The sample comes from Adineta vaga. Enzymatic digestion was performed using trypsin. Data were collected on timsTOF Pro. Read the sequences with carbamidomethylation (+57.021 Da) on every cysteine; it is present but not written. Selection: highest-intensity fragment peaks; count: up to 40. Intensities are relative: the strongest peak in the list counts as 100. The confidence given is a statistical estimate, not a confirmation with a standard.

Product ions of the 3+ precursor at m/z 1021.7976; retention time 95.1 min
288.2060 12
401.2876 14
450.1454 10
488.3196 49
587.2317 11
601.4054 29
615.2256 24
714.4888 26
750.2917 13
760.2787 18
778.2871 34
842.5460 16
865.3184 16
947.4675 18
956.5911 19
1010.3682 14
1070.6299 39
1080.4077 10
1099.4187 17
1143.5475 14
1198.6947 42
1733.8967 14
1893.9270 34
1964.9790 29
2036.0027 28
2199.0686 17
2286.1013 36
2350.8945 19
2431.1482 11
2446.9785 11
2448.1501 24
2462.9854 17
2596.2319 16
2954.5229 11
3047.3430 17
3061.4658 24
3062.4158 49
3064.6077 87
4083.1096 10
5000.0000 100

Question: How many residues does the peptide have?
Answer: The peptide has 25 residues.

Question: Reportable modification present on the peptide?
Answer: None.

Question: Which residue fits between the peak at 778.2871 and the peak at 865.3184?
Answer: The separation is 87.0313, consistent with serine (S) at residue mass 87.0320.

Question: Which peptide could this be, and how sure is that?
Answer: GCSYFYSYAACCDFLQNNQLLSIIR
Match confidence: 99%
Next best: none

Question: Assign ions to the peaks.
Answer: 288.2060 -> y2, 401.2876 -> y3, 488.3196 -> y4, 601.4054 -> y5, 714.4888 -> y6, 842.5460 -> y7, 956.5911 -> y8, 1070.6299 -> y9, 1198.6947 -> y10, 1733.8967 -> y14, 1893.9270 -> y15, 947.4675 -> y15++, 1964.9790 -> y16, 2036.0027 -> y17, 2199.0686 -> y18, 2286.1013 -> y19, 1143.5475 -> y19++, 2596.2319 -> y21, 615.2256 -> b5, 778.2871 -> b6, 865.3184 -> b7, 1099.4187 -> b9, 2462.9854 -> b20, 2431.1482 -> y20-H2O, 450.1454 -> b4-H2O, 760.2787 -> b6-H2O, 1010.3682 -> b8-H2O, 587.2317 -> a5, 750.2917 -> a6